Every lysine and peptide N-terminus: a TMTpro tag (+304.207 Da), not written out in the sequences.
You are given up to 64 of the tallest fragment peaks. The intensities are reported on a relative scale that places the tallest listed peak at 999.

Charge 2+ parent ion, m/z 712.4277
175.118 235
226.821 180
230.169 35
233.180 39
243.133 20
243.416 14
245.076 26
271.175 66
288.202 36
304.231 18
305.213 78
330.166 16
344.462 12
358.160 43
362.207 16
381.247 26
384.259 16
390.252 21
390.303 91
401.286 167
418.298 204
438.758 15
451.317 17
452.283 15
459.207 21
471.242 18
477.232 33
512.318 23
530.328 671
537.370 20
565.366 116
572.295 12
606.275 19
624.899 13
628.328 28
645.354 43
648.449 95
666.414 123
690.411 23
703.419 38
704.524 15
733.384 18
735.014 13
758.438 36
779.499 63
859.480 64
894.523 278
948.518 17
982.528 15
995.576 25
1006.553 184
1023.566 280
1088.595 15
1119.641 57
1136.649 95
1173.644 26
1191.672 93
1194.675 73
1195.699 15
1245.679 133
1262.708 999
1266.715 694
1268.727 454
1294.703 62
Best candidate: LFTLDELIR
Estimated confidence: 99%
PTMs: only the fixed ones | Formula: C60[13C]7H111N13[15N]2O18 | Intensity explained: 49% | Bonds covered: 8 of 8 | Residues whose order the peaks leave open: none
Peaks accounted for:
175.118 235 y1
226.821 180 unassigned
230.169 35 unassigned
233.180 39 unassigned
243.133 20 int. EL
243.416 14 unassigned
245.076 26 int. DE
271.175 66 y2-NH3
288.202 36 y2
304.231 18 unassigned
305.213 78 cleaved tag
330.166 16 int. TLD
344.462 12 unassigned
358.160 43 int. LDE
362.207 16 int. FTL
381.247 26 unassigned
384.259 16 y3-NH3
390.252 21 unassigned
390.303 91 a1
401.286 167 y3
418.298 204 b1
438.758 15 unassigned
451.317 17 unassigned
452.283 15 unassigned
459.207 21 int. TLDE
471.242 18 int. LDEL
477.232 33 int. FTLD
512.318 23 y4-H2O
530.328 671 y4
537.370 20 a2
565.366 116 b2
572.295 12 unassigned
606.275 19 unassigned
624.899 13 unassigned
628.328 28 y5-NH3
645.354 43 y5
648.449 95 unassigned
666.414 123 b3
690.411 23 unassigned
703.419 38 p-H2O^2
704.524 15 unassigned
733.384 18 unassigned
735.014 13 unassigned
758.438 36 y6
779.499 63 b4
859.480 64 y7
894.523 278 b5
948.518 17 unassigned
982.528 15 unassigned
995.576 25 a6
1006.553 184 y8
1023.566 280 b6
1088.595 15 unassigned
1119.641 57 unassigned
1136.649 95 b7
1173.644 26 unassigned
1191.672 93 unassigned
1194.675 73 unassigned
1195.699 15 unassigned
1245.679 133 unassigned
1262.708 999 unassigned
1266.715 694 unassigned
1268.727 454 unassigned
1294.703 62 unassigned

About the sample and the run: The protease here was trypsin. Instrument: Orbitrap Fusion Lumos.